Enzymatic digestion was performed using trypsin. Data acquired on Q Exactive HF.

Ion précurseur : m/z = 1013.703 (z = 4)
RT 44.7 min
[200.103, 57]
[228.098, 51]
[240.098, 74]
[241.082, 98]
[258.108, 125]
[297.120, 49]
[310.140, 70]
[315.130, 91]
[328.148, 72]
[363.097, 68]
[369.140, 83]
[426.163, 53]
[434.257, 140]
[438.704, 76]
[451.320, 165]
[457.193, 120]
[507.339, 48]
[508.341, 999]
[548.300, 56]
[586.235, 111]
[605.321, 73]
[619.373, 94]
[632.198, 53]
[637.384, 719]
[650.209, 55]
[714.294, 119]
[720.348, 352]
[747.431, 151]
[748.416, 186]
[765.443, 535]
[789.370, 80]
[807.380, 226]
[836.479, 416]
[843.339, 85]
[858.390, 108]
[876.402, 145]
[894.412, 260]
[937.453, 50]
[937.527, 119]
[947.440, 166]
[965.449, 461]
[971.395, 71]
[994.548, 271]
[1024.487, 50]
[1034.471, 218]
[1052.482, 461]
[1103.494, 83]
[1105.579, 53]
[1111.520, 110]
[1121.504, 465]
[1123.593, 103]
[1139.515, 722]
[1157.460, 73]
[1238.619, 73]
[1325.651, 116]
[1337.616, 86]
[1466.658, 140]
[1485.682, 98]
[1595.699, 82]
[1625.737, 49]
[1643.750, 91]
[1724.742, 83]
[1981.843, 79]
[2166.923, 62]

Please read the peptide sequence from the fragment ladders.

Precursor record: m/z 1013.703 | charge 4+ | neutral mass 4050.783 Da.

y ions: C-terminus first, starting mass water plus a proton (19.018):
y1 451.320: +432.302 = K(+304.21)
y2 508.341: +57.021 = G
y3 637.384: +129.043 = E
y4 765.443: +128.059 = Q
y5 836.479: +71.036 = A
y6 937.527: +101.048 = T
y7 994.548: +57.021 = G
y8 1123.593: +129.045 = E
y9 1238.619: +115.026 = D
y10 1325.651: +87.032 = S
y11 1485.682: +160.031 = C(+57.02)
y13 1643.750: +158.068 = a gap that fits A + S, or G + T (order open)
Step from the final y ion to the whole peptide (MH+): 2408.04 = an open gap

b series, reading in from the N-terminus, initial value a proton (1.007):
b1 434.257: +433.250 = E with the terminal +304.21
b ion 548.300: +114.043 = maybe N, or G + G
b ion 605.321: +57.021 = G
b ion 720.348: +115.027 = D
b ion 807.380: +87.032 = S
b ion 894.412: +87.032 = S
b ion 965.449: +71.037 = A
b ion 1052.482: +87.033 = S
b ion 1139.515: +87.033 = S
b ion 1337.616: +198.101 = a gap that fits P + T (order open)
b ion 1466.658: +129.042 = E
b ion 1595.699: +129.041 = E
b ion 1724.742: +129.043 = E
b ion 1981.843: +257.101 = a gap that fits A + W, or C(+57.02) + P, or E + Q (order open)
b ion 2166.923: +185.080 = a gap that fits A + N, or G + Q (order open)

The complement of y 1643.750 lies 242.12 from b 2166.923: a gap that fits E + L/I (order open)

These steps get as far as [+304.2071]-E[gap 114.043]GDSSASS[gap 198.101]EEE[gap 257.101][gap 185.080][gap 242.12][gap 158.068]C[+57.0215]SDEGTAQEGK[+304.2071], leaving the gaps open.

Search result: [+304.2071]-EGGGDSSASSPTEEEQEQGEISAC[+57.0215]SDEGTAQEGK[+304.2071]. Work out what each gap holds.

GG weighs 114.043, for the gap of 114.043.
PT weighs 198.100, for the gap of 198.101.
QE weighs 257.101, for the gap of 257.101.
QG weighs 185.080, for the gap of 185.080.
EI weighs 242.127, for the gap of 242.12.
SA weighs 158.069, for the gap of 158.068.
Whole peptide: calculated 4050.785 Da, measured 4050.783.

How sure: 99%
Peak labels:
451.320	y1+
508.341	y2+
637.384	y3+
765.443	y4+
836.479	y5+
937.527	y6+
994.548	y7+
1123.593	y8+
1238.619	y9+
1325.651	y10+
1485.682	y11+
1643.750	y13+
434.257	b1+
548.300	b3+
605.321	b4+
720.348	b5+
807.380	b6+
894.412	b7+
965.449	b8+
1052.482	b9+
1139.515	b10+
1337.616	b12+
1466.658	b13+
1595.699	b14+
1724.742	b15+
1981.843	b17+
2166.923	b19+
619.373	y3-H2O+
747.431	y4-H2O+
748.416	y4-NH3+
1105.579	y8-H2O+
1625.737	y13-H2O+
789.370	b6-H2O+
876.402	b7-H2O+
947.440	b8-H2O+
1034.471	b9-H2O+
1121.504	b10-H2O+
937.453	a8+
1024.487	a9+
1111.520	a10+
200.103	internal AQ
240.098	internal EQ-H2O
258.108	internal EQ
297.120	internal EQG-H2O
310.140	internal PTE-H2O
315.130	internal EQG
328.148	internal PTE
363.097	internal C[+57.0215]SD
457.193	internal PTEE
586.235	internal PTEEE
714.294	internal PTEEEQ